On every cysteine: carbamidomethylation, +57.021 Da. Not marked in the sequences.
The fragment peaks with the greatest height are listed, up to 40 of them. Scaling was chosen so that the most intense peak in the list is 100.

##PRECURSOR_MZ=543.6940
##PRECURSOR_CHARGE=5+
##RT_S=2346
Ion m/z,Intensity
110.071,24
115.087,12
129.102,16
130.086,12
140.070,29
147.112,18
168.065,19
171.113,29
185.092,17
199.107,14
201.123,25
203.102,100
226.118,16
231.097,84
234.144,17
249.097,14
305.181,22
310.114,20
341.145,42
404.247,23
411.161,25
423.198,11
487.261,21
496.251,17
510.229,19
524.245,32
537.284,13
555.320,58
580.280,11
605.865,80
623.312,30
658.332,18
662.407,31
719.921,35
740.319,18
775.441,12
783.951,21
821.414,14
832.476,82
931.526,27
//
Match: TEVTGDHIPTPQDLPQRKPSLVASK 99%
Mods: none | Bonds covered: 12 of 24 | Protein match: cAMP-regulated phosphoprotein 19 (ARPP19, P56211) | Position in protein: 85-109 | Taxon: Homo sapiens | Precursor neutral mass: 2713.434 Da | Stretches of unproven order: T1-E2, V3-H7, P9-T10, P15-L21
Fragment matches:
110.071 → imm H
129.102 → y1-H2O
130.086 → y1-NH3
147.112 → y1
171.113 → internal VA
185.092 → internal PS
199.107 → internal PT
201.123 → internal VT
203.102 → a2
226.118 → internal PQ
231.097 → b2
234.144 → y2
305.181 → y3
310.114 → internal GDH
341.145 → internal PQD
404.247 → y4
411.161 → internal TGDH
423.198 → internal GDHI
555.320 → y15 3+
605.865 → y11 2+
662.407 → y12 2+
719.921 → y13 2+
740.319 → b7
775.441 → y14-NH3 2+
783.951 → y14 2+
832.476 → y15 2+
931.526 → y17 2+

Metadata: Sample organism: Homo sapiens. Sample details: strain: HEK293; material: cells; extract: total proteome; method: SILAC labelling; fraction: 08. Digestion: trypsin. Peptide fragmentation: HCD.